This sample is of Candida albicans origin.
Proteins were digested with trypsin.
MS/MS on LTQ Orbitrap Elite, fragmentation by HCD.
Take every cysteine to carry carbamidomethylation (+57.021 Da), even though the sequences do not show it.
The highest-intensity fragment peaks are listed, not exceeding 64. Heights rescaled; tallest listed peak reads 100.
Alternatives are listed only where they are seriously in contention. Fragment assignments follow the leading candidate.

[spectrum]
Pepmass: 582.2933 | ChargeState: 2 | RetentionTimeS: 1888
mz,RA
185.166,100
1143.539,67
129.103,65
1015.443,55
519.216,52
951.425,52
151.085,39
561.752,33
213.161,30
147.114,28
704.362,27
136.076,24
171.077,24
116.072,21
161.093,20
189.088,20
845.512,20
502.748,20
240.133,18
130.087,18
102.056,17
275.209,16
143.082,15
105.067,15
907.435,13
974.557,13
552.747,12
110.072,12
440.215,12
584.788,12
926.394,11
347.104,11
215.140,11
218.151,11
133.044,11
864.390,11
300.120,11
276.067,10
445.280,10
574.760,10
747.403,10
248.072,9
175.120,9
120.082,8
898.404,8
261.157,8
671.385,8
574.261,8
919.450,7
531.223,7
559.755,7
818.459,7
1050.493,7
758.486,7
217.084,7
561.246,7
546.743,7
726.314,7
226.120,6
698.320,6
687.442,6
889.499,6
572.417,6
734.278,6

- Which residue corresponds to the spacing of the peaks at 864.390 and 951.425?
  Between the peaks lies a gap of 87.035, matching serine (S), for which the residue mass is 87.032.

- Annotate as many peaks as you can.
  129.103 y1-H2O
130.087 y1-NH3
133.044 immonium C(cam)
147.114 y1
185.166 a2
213.161 b2
218.151 y2
445.280 y4
704.362 y7
864.390 y8
951.425 y9
1050.493 y10

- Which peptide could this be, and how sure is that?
    IVSCGSDNLAK, high, 99%

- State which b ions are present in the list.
  b2.

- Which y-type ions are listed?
  y1, y2, y4, y7, y8, y9 and y10.

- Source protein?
  Protein transport protein SEC13 (SEC13, Q5AEF2), residues 175 to 185.